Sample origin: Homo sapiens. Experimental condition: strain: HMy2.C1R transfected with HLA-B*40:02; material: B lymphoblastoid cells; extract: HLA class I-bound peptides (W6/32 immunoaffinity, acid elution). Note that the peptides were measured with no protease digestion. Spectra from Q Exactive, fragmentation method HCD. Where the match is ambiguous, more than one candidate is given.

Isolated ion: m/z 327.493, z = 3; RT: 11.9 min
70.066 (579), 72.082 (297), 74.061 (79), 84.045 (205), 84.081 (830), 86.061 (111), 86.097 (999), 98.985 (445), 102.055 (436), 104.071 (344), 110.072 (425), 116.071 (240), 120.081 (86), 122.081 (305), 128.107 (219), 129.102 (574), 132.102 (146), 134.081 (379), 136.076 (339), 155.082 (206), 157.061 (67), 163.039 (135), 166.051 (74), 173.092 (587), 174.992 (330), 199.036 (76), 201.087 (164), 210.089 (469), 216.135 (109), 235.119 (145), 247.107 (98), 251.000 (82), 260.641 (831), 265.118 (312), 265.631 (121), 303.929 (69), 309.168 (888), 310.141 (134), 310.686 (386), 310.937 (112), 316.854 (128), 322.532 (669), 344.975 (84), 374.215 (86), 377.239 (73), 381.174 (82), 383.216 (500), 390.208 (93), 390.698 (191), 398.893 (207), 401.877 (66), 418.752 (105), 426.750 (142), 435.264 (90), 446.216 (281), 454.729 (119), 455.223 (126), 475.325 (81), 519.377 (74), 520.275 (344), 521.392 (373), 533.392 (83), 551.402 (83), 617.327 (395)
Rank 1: AEYPHHRA, very likely
Modifications: none
Backbone bonds with an ion: 6 of 7
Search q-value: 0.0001
Protein: Protein Jade-3 (JADE3, Q92613)
Location: 375-382
Species: Homo sapiens
Neutral mass: 979.457 Da
Residues the ladder does not order: H6-R7
Fragment ions: 309.168: y5 2+, 260.641: y4 2+, 173.092: a2, 70.066: imm P, 383.216: y3, 102.055: imm E, 110.072: imm H, 617.327: y5, 520.275: y4, 136.076: imm Y, 446.216: b7 2+, 84.045: imm E-H2O, 390.698: y6 2+, 201.087: b2, 455.223: y7 2+